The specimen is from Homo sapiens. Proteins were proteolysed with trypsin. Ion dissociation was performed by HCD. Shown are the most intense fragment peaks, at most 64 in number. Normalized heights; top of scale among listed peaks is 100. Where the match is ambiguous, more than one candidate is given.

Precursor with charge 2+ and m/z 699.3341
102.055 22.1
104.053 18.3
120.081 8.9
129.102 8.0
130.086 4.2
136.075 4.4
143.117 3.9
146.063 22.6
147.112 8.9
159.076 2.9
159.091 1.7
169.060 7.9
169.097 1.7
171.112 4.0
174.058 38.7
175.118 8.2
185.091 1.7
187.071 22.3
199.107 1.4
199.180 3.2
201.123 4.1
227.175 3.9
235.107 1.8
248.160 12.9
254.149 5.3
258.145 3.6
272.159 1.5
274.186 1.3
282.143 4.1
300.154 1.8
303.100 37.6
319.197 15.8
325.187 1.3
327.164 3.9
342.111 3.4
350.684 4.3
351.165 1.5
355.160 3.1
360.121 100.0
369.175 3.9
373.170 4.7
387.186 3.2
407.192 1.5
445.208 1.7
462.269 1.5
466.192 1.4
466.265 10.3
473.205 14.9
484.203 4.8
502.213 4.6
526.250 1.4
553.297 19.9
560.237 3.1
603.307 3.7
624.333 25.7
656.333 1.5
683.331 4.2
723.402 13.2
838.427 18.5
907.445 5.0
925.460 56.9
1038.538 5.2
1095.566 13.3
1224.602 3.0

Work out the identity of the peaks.
ion	m/z
immonium E	102.055
immonium M	104.053
immonium F	120.081
y1-H2O	129.102
y1-NH3	130.086
internal GL-CO	143.117
a1	146.063
y1	147.112
internal AS	159.076
internal EG-H2O	169.060
internal GL	171.112
b1	174.058
internal EG	187.071
internal LS	201.123
internal SF	235.107
y2	248.160
internal GLS	258.145
internal EGL-H2O	282.143
internal EGL	300.154
b2	303.100
y3	319.197
b3-H2O	342.111
b3	360.121
internal GLSD	373.170
internal EGLS	387.186
internal SFAT	407.192
a4	445.208
y4	466.265
b4	473.205
y5	553.297
b5	560.237
y6	624.333
y7	723.402
y8	838.427
y9-H2O	907.445
y9	925.460
y10	1038.538
y11	1095.566
y12	1224.602

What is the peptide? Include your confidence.
[+42.0106]-MEGLSDVASFATK
How sure: confident
Other contenders: none